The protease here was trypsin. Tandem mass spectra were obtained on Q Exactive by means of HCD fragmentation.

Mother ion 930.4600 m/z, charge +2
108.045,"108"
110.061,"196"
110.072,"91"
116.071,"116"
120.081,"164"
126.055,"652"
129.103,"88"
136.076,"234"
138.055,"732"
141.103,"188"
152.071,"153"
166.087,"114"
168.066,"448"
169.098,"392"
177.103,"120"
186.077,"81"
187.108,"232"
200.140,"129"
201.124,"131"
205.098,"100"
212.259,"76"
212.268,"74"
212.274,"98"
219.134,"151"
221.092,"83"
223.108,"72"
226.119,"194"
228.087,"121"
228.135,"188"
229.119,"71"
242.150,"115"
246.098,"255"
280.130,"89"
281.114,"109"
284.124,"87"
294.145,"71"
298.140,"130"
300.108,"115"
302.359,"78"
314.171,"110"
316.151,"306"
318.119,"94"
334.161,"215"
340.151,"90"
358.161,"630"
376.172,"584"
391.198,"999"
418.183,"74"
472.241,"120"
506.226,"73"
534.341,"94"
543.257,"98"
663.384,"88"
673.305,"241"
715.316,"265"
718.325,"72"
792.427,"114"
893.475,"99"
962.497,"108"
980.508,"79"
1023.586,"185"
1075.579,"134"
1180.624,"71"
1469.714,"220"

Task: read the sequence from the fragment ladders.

The neutral mass is 1858.905 Da for the 2+ precursor at m/z 930.4600.

y-ion ladder, read starting at the C-terminus, from H2O plus a proton (19.018):
y1 166.087: +147.069 = F
y2 223.108: +57.021 = G
y3 294.145: +71.037 = A
y4 391.198: +97.053 = P
y5 506.226: +115.028 = D
What remains between the final y ion and the whole peptide (MH+)? 1353.69 = residues left unassigned

b ladder (N-terminus first), start = proton (1.007):
b? 534.341: +533.334 = residues left unassigned
b? 663.384: +129.043 = E
b? 792.427: +129.043 = E
b? 893.475: +101.048 = T
b? 980.508: +87.033 = S
b? 1180.624: +200.116 = a gap consistent with L/I + S, or T + V
b? 1469.714: +289.090 = a gap consistent with C(+57.02) + E

Joining the ladders at b 1180.624 and y 506.226: 174.07 = possibly S + S

Together the steps give (533.334 Da)EETS(200.116 Da)(174.07 Da)DPAGF, with each open stretch written as its mass.

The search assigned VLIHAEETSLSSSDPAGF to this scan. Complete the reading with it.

VLIHA accounts for the 533.334 gap (calc. 533.333).
LS accounts for the 200.116 gap (calc. 200.116).
SS accounts for the 174.07 gap (calc. 174.064).
Total: 1858.895 Da calculated, 1858.905 Da from the precursor.

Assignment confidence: secure
What each peak is: immonium H 110.072, immonium F 120.081, y1 166.087, y2-H2O 205.098, y2 223.108, PAG internal 226.119, DPA internal 284.124, y3 294.145, y4 391.198, y5 506.226, b5 534.341, b6 663.384, b7 792.427, b8 893.475, b9-H2O 962.497, b9 980.508, b10-H2O 1075.579, b11 1180.624, b14 1469.714